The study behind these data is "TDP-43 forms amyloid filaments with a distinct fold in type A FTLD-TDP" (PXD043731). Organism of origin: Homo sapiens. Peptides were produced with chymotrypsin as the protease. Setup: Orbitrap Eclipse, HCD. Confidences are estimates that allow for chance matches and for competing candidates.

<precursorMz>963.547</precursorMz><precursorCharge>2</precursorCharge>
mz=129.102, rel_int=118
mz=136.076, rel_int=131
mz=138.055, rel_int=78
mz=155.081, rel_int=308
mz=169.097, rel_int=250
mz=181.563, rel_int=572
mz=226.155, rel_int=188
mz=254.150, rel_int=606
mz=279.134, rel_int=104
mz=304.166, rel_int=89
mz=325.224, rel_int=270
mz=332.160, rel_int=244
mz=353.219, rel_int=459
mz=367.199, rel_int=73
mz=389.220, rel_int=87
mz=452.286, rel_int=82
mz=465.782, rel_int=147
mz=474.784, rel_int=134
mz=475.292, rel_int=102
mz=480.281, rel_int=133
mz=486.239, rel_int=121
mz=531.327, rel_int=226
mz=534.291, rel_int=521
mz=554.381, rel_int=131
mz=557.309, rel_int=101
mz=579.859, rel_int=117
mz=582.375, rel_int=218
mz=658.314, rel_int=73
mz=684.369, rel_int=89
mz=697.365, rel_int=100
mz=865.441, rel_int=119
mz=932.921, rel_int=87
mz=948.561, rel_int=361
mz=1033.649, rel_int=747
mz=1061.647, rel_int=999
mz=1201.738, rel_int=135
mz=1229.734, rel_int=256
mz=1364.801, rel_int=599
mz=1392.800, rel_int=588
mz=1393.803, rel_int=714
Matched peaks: {"b11": 1061.647, "a11": 1033.649, "b14 iso1": 1393.803, "internal PGV": 254.150, "a14": 1364.801, "b14": 1392.800, "y5": 534.291, "internal AIPA": 353.219, "b10": 948.561, "b13": 1229.734, "internal PAY": 332.160, "b11++": 531.327, "b6": 582.375, "b10-H2O++": 465.782, "a13": 1201.738, "b10++": 474.784, "internal PPTAI": 480.281, "imm(Y)": 136.076, "a6": 554.381, "internal PAYPG": 486.239, "y8": 865.441, "b12++": 579.859, "y6": 697.365, "internal PPTA": 367.199}
Top candidate: GAVR(+28.03)AVPPTAIPAYPGVVY
Confidence: 35%